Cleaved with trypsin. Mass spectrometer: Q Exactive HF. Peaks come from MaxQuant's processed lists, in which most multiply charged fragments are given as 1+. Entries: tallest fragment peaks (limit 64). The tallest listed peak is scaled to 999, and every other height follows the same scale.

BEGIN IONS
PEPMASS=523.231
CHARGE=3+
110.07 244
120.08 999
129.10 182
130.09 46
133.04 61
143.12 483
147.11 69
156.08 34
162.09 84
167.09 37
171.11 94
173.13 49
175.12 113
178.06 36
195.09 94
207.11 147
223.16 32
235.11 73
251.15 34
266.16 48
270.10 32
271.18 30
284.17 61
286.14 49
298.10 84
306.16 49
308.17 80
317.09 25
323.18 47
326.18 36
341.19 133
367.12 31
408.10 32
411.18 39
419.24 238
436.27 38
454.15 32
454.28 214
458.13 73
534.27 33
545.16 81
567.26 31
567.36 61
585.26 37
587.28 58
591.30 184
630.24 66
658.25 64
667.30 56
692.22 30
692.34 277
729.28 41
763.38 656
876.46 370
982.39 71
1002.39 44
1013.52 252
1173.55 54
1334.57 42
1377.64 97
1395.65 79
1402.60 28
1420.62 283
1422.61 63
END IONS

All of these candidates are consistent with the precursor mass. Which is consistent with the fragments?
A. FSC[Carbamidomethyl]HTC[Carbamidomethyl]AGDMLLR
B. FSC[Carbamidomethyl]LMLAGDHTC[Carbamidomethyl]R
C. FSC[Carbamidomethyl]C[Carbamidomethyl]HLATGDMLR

FSC[Carbamidomethyl]C[Carbamidomethyl]HLATGDMLR, labeled C.

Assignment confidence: almost certain
Peak assignments: 175.12: y(1) +R | 419.24: y(3) +ML | 534.27: y(4) +D | 591.30: y(5) +G | 692.34: y(6) +T | 763.38: y(7) +A | 876.46: y(8) +L | 1013.52: y(9) +H | 1173.55: y(10) +C[Carbamidomethyl] | 587.28: y(10)++ | 667.30: y(11)++ +C[Carbamidomethyl] | 1420.62: y(12) +S | 235.11: b(2) +FS | 271.18: y(2)-NH3 | 1402.60: y(12)-H2O | 207.11: a(2) | 223.16: int HL-CO | 251.15: int HL | 270.10: int C[Carbamidomethyl]H-CO | 298.10: int C[Carbamidomethyl]H | 408.10: int SC[Carbamidomethyl]C[Carbamidomethyl] | 411.18: int C[Carbamidomethyl]HL | 458.13: int C[Carbamidomethyl]C[Carbamidomethyl]H | 110.07: imm. H | 120.08: imm. F | 133.04: imm. C(cam)